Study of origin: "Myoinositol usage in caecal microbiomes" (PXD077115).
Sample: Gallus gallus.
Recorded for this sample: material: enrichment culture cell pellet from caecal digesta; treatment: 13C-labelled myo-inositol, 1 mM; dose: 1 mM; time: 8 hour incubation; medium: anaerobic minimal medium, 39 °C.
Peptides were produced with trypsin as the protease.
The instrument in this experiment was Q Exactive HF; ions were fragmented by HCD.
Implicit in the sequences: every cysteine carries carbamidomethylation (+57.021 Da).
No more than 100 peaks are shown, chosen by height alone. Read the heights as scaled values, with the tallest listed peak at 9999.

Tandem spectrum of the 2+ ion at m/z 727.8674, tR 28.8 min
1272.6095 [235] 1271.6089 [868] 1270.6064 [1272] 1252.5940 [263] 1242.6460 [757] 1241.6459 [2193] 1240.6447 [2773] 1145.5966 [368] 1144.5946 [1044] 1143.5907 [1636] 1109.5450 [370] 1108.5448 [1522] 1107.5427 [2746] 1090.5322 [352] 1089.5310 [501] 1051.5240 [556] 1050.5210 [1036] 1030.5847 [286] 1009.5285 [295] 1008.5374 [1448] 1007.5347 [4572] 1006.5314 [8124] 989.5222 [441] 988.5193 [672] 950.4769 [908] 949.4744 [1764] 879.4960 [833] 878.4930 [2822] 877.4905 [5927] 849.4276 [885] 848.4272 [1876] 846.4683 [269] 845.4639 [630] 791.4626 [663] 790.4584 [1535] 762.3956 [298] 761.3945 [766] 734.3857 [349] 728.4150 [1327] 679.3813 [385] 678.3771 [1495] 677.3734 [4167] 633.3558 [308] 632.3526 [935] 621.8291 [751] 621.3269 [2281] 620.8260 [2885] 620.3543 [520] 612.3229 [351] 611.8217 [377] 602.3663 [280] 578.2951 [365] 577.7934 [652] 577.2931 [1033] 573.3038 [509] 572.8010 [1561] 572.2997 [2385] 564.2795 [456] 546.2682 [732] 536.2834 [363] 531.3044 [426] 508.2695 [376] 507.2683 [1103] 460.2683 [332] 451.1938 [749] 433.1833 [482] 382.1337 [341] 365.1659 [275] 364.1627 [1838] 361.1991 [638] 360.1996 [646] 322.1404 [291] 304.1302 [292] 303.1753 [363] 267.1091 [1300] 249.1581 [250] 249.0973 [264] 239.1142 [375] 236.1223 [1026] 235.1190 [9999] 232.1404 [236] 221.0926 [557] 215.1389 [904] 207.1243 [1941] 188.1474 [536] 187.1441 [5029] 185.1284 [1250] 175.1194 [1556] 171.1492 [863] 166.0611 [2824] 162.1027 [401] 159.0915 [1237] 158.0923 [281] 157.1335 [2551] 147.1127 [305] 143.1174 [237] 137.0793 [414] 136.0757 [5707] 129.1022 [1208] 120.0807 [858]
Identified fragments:
ion	m/z
imm. Y	136.0757
imm. Y M+1	137.0793
a(2)	157.1335
y(1)-NH3	158.0923
imm. W	159.0915
y(1)	175.1194
b(2)	185.1284
internal-YGT-H2O	304.1302
internal-YGT	322.1404
y(3)	460.2683
y(4)	531.3044
y(5)	632.3526
y(5) M+1	633.3558
y(6)	761.3945
y(6) M+1	762.3956
y(7)	848.4272
y(7) M+1	849.4276
y(8)	949.4744
y(8) M+1	950.4769
y(9)	1050.5210
y(9) M+1	1051.5240
y(10)-H2O	1089.5310
y(10)-H2O M+1	1090.5322
y(10)	1107.5427
y(10) M+1	1108.5448
y(10) M+2	1109.5450
y(11)-H2O	1252.5940
y(11)	1270.6064
y(11) M+1	1271.6089
y(11) M+2	1272.6095
First choice: ALYGTTSETAVWR
Reliability: near certain, 99%
Mods: none; Calculated monoisotopic mass: 1453.7201 Da; Precursor mass error: +0.1 ppm; Share of listed intensity explained: 25%; Backbone bonds with an ion: 10 of 12; Taxon: Gallus gallus; Precursor neutral mass: 1453.720 Da
Apparently also in the isolation window: TIPHESIGIFGAGR (2+, m/z 727.89): b(2) 215.1389, y(2) 232.1404, y(3) 303.1753, y(4) 360.1996, y(5) 507.2683, b(5) 578.2951, y(6) 620.3543, y(7) 677.3734, y(8) 790.4584, y(9) 877.4905, y(10) 1006.5314, y(11) 1143.5907, y(12) 1240.6447